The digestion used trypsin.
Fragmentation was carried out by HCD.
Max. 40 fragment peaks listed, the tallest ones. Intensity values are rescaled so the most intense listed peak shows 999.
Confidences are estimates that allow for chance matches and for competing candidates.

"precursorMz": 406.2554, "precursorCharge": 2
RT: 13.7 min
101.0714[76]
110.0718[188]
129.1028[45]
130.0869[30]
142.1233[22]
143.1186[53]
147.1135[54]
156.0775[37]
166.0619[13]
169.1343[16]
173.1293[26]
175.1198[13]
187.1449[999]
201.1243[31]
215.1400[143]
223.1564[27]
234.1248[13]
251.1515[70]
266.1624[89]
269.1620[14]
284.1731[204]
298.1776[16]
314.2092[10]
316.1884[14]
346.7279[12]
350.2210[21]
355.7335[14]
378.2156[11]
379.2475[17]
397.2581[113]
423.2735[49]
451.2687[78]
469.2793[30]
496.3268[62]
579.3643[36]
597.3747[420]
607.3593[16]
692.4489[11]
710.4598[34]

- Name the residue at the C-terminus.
  The residue is lysine (K).

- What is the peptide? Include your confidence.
  TLTVLHK
Match confidence: 0.99

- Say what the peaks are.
  187.1449 a2; 597.3747 y5; 284.1731 y2; 110.0718 immonium H; 215.1400 b2; 397.2581 y3; 266.1624 y2-H2O; 451.2687 internal TVLH; 251.1515 internal LH; 496.3268 y4; 147.1135 y1; 129.1028 y1-H2O; 579.3643 y5-H2O; 710.4598 y6; 201.1243 internal TV; 130.0869 y1-NH3; 223.1564 internal LH-CO; 173.1293 internal TV-CO; 350.2210 internal VLH; 379.2475 y3-H2O; 298.1776 b3-H2O; 355.7335 y6²⁺; 316.1884 b3; 346.7279 y6-H2O²⁺; 692.4489 y6-H2O; 314.2092 internal LTV

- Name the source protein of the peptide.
  Corticosteroid-binding globulin (Serpina6, Q06770), residues 334 to 340.

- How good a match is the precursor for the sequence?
  theoretical_mz=406.2554; error=-0.1 ppm.

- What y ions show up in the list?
  y1, y2, y3, y4, y5 and y6.